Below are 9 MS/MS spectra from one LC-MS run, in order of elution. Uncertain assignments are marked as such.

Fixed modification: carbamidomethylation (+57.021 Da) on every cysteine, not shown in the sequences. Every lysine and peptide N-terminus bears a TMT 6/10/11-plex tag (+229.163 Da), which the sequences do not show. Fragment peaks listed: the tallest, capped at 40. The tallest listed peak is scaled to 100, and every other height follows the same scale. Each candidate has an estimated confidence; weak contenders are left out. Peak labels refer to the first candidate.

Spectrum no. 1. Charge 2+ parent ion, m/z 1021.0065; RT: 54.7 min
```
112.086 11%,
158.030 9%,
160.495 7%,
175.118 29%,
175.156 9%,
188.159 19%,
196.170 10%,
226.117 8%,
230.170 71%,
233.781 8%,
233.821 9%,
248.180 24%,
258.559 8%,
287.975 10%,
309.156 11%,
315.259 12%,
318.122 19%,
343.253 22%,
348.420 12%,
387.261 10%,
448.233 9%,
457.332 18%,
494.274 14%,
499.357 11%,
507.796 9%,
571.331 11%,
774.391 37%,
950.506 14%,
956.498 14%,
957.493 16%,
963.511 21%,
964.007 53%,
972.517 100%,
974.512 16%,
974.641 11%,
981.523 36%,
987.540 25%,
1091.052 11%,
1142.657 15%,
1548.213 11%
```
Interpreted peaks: 175.118 y1 +R | 448.233 y3 +IC | 774.391 y6 +PQT | 343.253 b1 +L | 499.357 b2 +R | 987.540 b7 | 494.274 b7++ | 318.122 y2-NH3 | 956.498 y8-H3PO4 | 315.259 a1 | 112.086 immonium R-NH3 | 230.170 cleaved tag | 957.493 y8-H3PO4 isotope
Leading candidate: LRGQSTDS(+79.97)LPQTICR
Estimated probability: 0.90
Competing matches: none
Source protein: FERM domain-containing protein 6 (FRMD6, Q96NE9)

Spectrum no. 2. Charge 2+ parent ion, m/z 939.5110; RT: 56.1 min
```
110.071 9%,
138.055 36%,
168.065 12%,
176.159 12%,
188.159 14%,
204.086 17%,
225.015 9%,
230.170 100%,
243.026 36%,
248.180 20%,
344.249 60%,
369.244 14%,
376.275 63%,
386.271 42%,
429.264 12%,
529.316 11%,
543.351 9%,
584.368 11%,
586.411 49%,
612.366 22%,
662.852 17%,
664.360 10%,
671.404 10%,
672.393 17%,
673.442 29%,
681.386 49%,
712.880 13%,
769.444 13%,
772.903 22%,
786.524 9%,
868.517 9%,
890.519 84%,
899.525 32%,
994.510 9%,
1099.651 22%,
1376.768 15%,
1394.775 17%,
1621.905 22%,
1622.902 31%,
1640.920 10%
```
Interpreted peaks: 376.275 y1 +K | 586.411 y3 +PI | 673.442 y4 +S | 786.524 y5 +I | 1099.651 y8 +PSE | 386.271 b1 +R | 612.366 b3 +PE | 1394.775 y11-H3PO4 | 681.386 b4-H3PO4 | 994.510 b7-H3PO4 | 584.368 a3 | 890.519 precursor-H3PO4++ | 230.170 cleaved tag
Leading candidate: RPES(+79.97)PSEISPIK
Estimated probability: 0.99
Competing matches: none
Source protein: Wings apart-like protein homolog (WAPL, Q7Z5K2)

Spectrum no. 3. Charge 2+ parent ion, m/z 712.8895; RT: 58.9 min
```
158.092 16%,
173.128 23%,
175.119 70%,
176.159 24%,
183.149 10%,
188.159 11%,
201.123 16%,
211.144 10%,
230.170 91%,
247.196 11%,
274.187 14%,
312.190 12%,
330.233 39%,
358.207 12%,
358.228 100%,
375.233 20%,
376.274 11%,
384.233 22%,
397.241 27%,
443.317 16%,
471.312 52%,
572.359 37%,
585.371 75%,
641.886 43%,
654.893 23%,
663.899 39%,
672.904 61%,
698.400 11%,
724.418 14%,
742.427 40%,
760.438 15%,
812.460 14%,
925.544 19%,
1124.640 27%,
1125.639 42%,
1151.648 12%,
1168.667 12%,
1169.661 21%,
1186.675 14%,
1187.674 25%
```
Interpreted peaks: 175.119 y1 +R | 274.187 y2 +V | 375.233 y3 +T | 585.371 y5 +PI | 358.228 b1 +Q | 471.312 b2 +I | 572.359 b3 +T | 158.092 y1-NH3 | 358.207 y3-NH3 | 742.427 b5-H3PO4 | 330.233 a1 | 443.317 a2 | 663.899 precursor-H3PO4++ | 173.128 int. TV-CO | 183.149 int. PI-CO | 201.123 int. TV | 211.144 int. PI | 312.190 int. PIT | 230.170 cleaved tag
Leading candidate: QITTS(+79.97)PITVR
Estimated probability: 0.90
Competing matches: QITT(+79.97)SPITVR (prob. 0.05)
Source protein: Serine/threonine-protein kinase LATS1 (LATS1, O95835)

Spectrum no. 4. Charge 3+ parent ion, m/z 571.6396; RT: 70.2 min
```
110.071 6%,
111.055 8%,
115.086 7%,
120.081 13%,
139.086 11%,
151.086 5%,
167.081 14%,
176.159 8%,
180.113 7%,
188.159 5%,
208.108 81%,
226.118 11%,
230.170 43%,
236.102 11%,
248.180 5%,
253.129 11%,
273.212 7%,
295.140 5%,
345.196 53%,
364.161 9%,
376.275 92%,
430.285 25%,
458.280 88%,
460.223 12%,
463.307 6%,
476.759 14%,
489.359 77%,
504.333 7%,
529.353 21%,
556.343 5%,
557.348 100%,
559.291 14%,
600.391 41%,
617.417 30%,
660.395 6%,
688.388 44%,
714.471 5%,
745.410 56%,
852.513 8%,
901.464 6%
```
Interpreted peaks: 376.275 y1 +K | 489.359 y2 +L | 617.417 y3 +Q | 714.471 y4 +P | 345.196 b1 +D | 458.280 b2 +L | 557.348 b3 +V | 688.388 b4 +M | 745.410 b5 +G | 600.391 y3-NH3 | 901.464 b7-H3PO4 | 430.285 a2 | 529.353 a3 | 660.395 a4 | 226.118 int. PQ | 230.170 cleaved tag
Leading candidate: DLVMGSS(+79.97)PQLK
Estimated probability: 0.85
Competing matches: DLVMGS(+79.97)SPQLK (prob. 0.15)
Source protein: Ankyrin repeat domain-containing protein SOWAHC (SOWAHC, Q53LP3)

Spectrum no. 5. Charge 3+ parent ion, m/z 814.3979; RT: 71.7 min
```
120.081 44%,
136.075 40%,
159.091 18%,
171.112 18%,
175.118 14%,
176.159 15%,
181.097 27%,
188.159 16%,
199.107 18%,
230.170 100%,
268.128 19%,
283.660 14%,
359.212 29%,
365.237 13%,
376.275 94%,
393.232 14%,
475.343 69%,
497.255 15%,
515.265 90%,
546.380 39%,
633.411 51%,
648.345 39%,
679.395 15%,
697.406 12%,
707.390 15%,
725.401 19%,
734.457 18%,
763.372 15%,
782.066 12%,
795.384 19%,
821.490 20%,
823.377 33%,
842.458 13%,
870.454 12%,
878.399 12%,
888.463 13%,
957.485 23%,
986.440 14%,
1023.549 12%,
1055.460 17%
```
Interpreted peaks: 376.275 y1 +K | 475.343 y2 +V | 546.380 y3 +A | 633.411 y4 +S | 734.457 y5 +T | 821.490 y6 +S | 1023.549 y8 +SD | 359.212 b1 +E | 823.377 b5 | 986.440 b6 +Y | 515.265 b3-H3PO4 | 725.401 b5-H3PO4 | 888.463 b6-H3PO4 | 1055.460 b7-H2O | 795.384 a5 | 171.112 int. AV | 181.097 int. PT-H2O | 199.107 int. PT | 120.081 immonium F | 136.075 immonium Y | 230.170 cleaved tag
Leading candidate: ESS(+79.97)PLYSPTFSDSTSAVK
Estimated probability: 0.85
Competing matches: ES(+79.97)SPLYSPTFSDSTSAVK (prob. 0.15)
Source protein: Microtubule-associated protein 1B (MAP1B, P46821)

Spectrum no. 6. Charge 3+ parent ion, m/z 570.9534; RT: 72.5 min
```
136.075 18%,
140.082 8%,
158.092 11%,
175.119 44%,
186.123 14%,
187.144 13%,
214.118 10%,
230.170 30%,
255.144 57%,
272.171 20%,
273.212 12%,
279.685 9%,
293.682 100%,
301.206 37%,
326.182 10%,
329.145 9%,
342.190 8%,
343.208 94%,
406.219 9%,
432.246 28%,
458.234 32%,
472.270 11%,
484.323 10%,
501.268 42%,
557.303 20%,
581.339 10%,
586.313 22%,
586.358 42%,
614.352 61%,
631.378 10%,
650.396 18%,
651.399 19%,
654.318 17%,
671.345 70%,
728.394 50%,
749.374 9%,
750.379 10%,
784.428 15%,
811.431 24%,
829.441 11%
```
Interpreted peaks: 175.119 y1 +R | 272.171 y2 +P | 343.208 y3 +A | 458.234 y4 +D | 557.303 y5 +V | 671.345 y6 +N | 784.428 y7 +L | 301.206 b1 +A | 432.246 b2 +M | 158.092 y1-NH3 | 255.144 y2-NH3 | 326.182 y3-NH3 | 654.318 y6-NH3 | 501.268 b3-H3PO4 | 614.352 b4-H3PO4 | 728.394 b5-H3PO4 | 829.441 b6-H3PO4 | 273.212 a1 | 186.123 int. NV-CO | 214.118 int. NV | 329.145 int. NVD | 230.170 cleaved tag
Leading candidate: AMS(+79.97)LNTLNVDAPR
Estimated probability: 0.99
Competing matches: none
Source protein: Kinesin light chain 3 (KLC3, Q6P597)

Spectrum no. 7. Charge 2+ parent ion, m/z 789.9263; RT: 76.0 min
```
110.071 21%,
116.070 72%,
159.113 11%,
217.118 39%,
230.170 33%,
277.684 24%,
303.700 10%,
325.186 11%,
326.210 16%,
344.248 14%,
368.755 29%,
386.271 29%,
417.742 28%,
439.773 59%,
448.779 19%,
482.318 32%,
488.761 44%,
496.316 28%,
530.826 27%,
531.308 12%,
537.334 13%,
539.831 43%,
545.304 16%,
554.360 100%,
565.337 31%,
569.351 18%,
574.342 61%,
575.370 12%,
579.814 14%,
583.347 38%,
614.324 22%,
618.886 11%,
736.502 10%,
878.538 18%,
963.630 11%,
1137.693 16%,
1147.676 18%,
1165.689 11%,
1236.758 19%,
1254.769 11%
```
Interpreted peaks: 116.070 y1 +P | 217.118 y2 +T | 386.271 b1 +R | 488.761 b6++ | 545.304 b7++ +L | 554.360 b3-H3PO4 | 878.538 b6-H3PO4 | 439.773 b6-H3PO4++ | 496.316 b7-H3PO4++ | 539.831 b8-H3PO4++ | 579.814 b8-H2O++ | 1165.689 b9-H3PO4 | 583.347 b9-H3PO4++ | 325.186 int. PLN | 230.170 cleaved tag
Leading candidate: RVS(+79.97)PLNLSSVTP
Estimated probability: 0.99
Competing matches: none
Source protein: Cell division cycle protein 23 homolog (CDC23, Q9UJX2)

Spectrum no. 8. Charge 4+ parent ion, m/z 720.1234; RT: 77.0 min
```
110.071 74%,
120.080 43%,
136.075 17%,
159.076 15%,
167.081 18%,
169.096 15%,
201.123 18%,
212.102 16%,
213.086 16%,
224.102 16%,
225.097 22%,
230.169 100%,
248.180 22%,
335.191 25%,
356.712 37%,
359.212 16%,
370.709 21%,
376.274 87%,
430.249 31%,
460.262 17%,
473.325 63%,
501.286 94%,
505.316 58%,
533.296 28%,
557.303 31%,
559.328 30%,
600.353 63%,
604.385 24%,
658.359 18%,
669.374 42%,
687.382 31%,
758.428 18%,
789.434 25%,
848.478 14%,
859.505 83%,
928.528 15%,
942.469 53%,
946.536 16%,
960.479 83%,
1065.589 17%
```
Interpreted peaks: 376.274 y1 +K | 505.316 y2 +E | 604.385 y3 +V | 859.505 y6 +PGT | 359.212 b1 +E | 430.249 b2 +A | 501.286 b3 +A | 600.353 b4 +V | 687.382 b5 +S | 758.428 b6 +A | 960.479 b8 +SD | 928.528 y7-H3PO4 | 1065.589 y8-H3PO4 | 533.296 y8-H3PO4++ | 669.374 b5-H2O | 942.469 b8-H2O | 159.076 int. SA | 201.123 int. TV | 110.071 immonium H | 230.169 cleaved tag
Leading candidate: EAAVSASDILQESAIHS(+79.97)PGTVEK
Estimated probability: 0.95
Competing matches: none
Source protein: Protein CUSTOS (CUSTOS, Q96C57)

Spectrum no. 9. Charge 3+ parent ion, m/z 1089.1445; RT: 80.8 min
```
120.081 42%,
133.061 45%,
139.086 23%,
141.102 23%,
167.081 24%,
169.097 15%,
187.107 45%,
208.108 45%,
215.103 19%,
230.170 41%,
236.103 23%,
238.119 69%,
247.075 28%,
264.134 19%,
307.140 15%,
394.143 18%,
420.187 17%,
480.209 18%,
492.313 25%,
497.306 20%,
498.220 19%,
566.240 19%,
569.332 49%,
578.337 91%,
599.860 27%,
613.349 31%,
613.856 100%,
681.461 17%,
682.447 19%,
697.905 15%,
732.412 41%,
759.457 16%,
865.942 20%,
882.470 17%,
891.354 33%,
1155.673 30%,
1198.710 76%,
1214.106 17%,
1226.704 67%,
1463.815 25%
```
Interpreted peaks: 133.061 y1 +N | 1155.673 b10 | 578.337 b10++ | 1226.704 b11 +A | 613.856 b11++ | 697.905 b13++ +PA | 215.103 y2-NH3 | 681.461 b4-H2O | 682.447 b4-NH3 | 497.306 b8-H2O++ | 569.332 b10-H2O++ | 1463.815 b14-H3PO4 | 732.412 b14-H3PO4++ | 1198.710 a11 | 141.102 int. PA-CO | 169.097 int. PA | 247.075 int. MD | 394.143 int. FMD | 498.220 int. PPSSE | 120.081 immonium F | 230.170 cleaved tag
Leading candidate: RLLSPAGSSGAPAS(+79.97)PACSS(+79.97)PPSSEFMDVN
Estimated probability: 0.30
Competing matches: RLLSPAGSSGAPAS(+79.97)PACSSPPSS(+79.97)EFMDVN (prob. 0.10); RLLSPAGSSGAPAS(+79.97)PACSSPPS(+79.97)SEFMDVN (prob. 0.10); RLLSPAGSSGAPAS(+79.97)PACS(+79.97)SPPSSEFMDVN (prob. 0.05)

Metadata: Species sampled: Homo sapiens. Conditions of this sample: material: biliary tract cancer cells; strain: KKU-213; time: 30 min; extract: Fe(III)-IMAC phosphopeptide enrichment. The proteins were cleaved with trypsin. Spectra were acquired on Q Exactive.